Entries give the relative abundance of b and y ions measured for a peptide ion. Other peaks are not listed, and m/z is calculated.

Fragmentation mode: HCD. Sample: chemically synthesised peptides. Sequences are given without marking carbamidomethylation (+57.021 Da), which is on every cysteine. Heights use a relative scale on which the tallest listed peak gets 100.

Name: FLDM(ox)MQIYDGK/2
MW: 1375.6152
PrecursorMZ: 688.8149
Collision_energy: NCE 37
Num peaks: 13
147.113 24 y1
204.134 100 y2
261.160 29 b2
319.161 63 y3
376.187 26 b3
482.225 85 y4
523.222 6 b4
595.309 45 y5
723.367 15 y6
782.321 2 b6
854.408 30 y7
1001.443 4 y8
1116.470 11 y9

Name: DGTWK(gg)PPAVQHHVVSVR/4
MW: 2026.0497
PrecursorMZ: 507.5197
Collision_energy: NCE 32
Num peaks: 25
173.056 6 b2
175.119 10 y1
274.103 7 b3
274.187 2 y2
348.711 8 y6(2+)
361.219 10 y3
410.235 8 y11(3+)
417.241 13 y7(2+)
442.586 23 y12(3+)
460.183 3 b4
460.288 16 y4
481.270 6 y8(2+)
523.299 8 y13(3+)
530.804 16 y9(2+)
559.356 18 y5
566.323 23 y10(2+)
585.297 3 b15(3+)
614.849 100 y11(2+)
663.375 94 y12(2+)
696.415 27 y6
702.321 15 b5
784.444 2 y13(2+)
833.474 18 y7
961.533 9 y8
1131.638 3 y10

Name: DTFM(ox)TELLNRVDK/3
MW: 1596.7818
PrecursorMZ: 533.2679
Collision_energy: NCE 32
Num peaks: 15
147.113 33 y1
217.082 45 b2
262.140 14 y2
364.150 3 b3
429.264 17 y7(2+)
493.785 13 y8(2+)
517.309 6 y4
544.309 100 y9(2+)
617.827 92 y10(2+)
631.352 36 y5
691.361 89 y11(2+)
744.436 47 y6
857.520 37 y7
986.563 22 y8
1087.611 28 y9

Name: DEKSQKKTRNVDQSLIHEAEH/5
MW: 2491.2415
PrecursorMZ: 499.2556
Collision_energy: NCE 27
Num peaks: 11
156.077 100 y1
311.633 80 y5(2+)
473.254 40 b8(2+)
477.251 40 b12(3+)
485.199 40 y4
548.948 20 b14(3+)
550.273 40 y14(3+)
586.643 20 b15(3+)
592.971 40 y15(3+)
622.258 40 y5
879.461 40 b15(2+)

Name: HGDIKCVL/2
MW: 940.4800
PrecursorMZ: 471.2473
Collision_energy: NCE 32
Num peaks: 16
132.102 24 y1
195.088 29 b2
231.170 19 y2
276.150 4 b5(2+)
310.115 61 b3
356.166 100 b6(2+)
374.207 7 y6(2+)
391.201 6 y3
405.700 51 b7(2+)
423.199 75 b4
519.296 7 y4
551.294 47 b5
632.380 5 y5
711.324 8 b6
804.428 8 y7
810.393 4 b7

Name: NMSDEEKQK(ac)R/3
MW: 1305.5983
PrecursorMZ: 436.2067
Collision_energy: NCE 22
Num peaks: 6
246.091 6 b2
365.714 2 y5(2+)
430.235 4 y6(2+)
487.749 19 y7(2+)
531.265 100 y8(2+)
596.785 12 y9(2+)

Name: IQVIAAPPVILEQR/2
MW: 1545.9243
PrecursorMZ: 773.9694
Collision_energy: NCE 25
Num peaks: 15
242.150 41 b2
303.178 2 y2
341.218 39 b3
454.302 9 b4
476.285 9 y8(2+)
525.340 10 b5
545.304 2 y4
596.377 20 b6
658.388 1 y5
854.509 3 y7
951.562 100 y8
1022.599 30 y9
1093.636 35 y10
1206.720 20 y11
1305.789 16 y12

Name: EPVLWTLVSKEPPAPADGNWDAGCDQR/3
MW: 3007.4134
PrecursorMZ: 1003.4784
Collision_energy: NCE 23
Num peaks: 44
175.119 3 y1
227.103 3 b2
303.178 26 y2
326.171 8 b3
418.204 2 y3
439.255 16 b4
578.235 2 y4
625.334 14 b5
635.257 12 y5
647.249 1 y11(2+)
706.294 21 y6
726.382 6 b6
731.294 70 y13(2+)
774.427 5 b14(2+)
815.339 5 y15(2+)
821.321 15 y7
839.466 7 b7
858.472 1 b16(2+)
863.866 100 y16(2+)
915.985 1 b17(2+)
928.387 4 y17(2+)
938.535 9 b8
992.434 20 y18(2+)
1001.518 1 b19(2+)
1025.567 2 b9
1035.950 33 y19(2+)
1085.484 26 y20(2+)
1121.443 4 y9
1142.027 21 y21(2+)
1153.662 4 b10
1178.464 15 y10
1192.550 45 y22(2+)
1282.704 19 b11
1285.590 29 y23(2+)
1293.491 6 y11
1342.132 11 y24(2+)
1364.528 2 y12
1379.757 1 b12
1391.666 2 y25(2+)
1461.581 23 y13
1532.618 2 y14
1547.847 6 b14
1629.671 5 y15
1726.724 8 y16

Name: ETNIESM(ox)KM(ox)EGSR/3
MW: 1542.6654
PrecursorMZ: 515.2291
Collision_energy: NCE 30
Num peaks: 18
175.119 5 y1
231.098 9 b2
262.151 2 y2
319.172 15 y3
345.140 6 b3
362.176 10 y6(2+)
435.694 10 y7(2+)
448.215 21 y4
479.210 60 y8(2+)
543.731 100 y9(2+)
595.250 16 y5
600.273 31 y10(2+)
657.295 33 y11(2+)
707.819 7 y12(2+)
723.345 8 y6
870.381 2 y7
957.413 5 y8
1086.455 4 y9